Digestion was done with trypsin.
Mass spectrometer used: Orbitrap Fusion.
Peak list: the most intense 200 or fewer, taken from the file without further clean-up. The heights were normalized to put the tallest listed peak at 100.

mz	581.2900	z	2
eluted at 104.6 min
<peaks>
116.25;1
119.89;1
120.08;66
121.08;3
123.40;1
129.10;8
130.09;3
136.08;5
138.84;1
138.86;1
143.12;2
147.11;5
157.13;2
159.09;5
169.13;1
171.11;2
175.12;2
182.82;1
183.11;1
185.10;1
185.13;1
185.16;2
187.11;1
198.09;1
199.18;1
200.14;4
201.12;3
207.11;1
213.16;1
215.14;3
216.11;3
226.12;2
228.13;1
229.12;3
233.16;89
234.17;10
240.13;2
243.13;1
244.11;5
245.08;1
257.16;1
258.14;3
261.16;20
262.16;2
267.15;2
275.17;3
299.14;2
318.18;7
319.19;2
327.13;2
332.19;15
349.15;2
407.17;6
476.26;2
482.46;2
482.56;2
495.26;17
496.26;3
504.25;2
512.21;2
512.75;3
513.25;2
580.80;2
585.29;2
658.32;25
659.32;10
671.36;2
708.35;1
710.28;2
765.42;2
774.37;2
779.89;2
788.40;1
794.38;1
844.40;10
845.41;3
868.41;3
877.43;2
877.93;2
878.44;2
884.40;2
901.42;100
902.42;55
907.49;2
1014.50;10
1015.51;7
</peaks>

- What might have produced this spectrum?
  FLGWYYGQK
Estimated probability: 99%

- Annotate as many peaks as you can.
  y7 = 901.42, a2 = 233.16, F immonium = 120.08, y7 iso1 = 902.42, y5 = 658.32, b2 = 261.16, y4 = 495.26, y3 = 332.19, a2 iso1 = 234.17, y8 = 1014.50, y5 iso1 = 659.32, y6 = 844.40, y1-H2O = 129.10, y8 iso1 = 1015.51, b3 = 318.18, int(GWY) = 407.17, Y immonium = 136.08, int(GW) = 244.11, y1 = 147.11, W immonium = 159.09, y6 iso1 = 845.41, F immonium iso1 = 121.08, y2 = 275.17, y4 iso1 = 496.26, y2-NH3 = 258.14, y1-NH3 = 130.09, int(GW-CO) = 216.11, a4 = 476.26, b2 iso1 = 262.16, y7-NH3 = 884.40, int(YY) = 327.13, int(YGQ) = 349.15, int(LG-CO) = 143.12, b3 iso1 = 319.19, int(LG) = 171.11, int(YY-CO) = 299.14, b4 = 504.25, y2-H2O = 257.16

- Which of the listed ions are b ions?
  b2, b3 and b4.

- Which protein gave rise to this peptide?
  Phosphoglucosamine mutase (glmM, C0CU76, [Clostridium] asparagiforme), residues 29 to 37 (other genes whose proteins hold it: 2).

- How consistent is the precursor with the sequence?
  Calc. m/z 581.2900, error 0.0 ppm.

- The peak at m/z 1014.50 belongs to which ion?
  The ion observed at m/z 1014.50 is y8. It represents the last 8 residues (LGWYYGQK), charge 1+.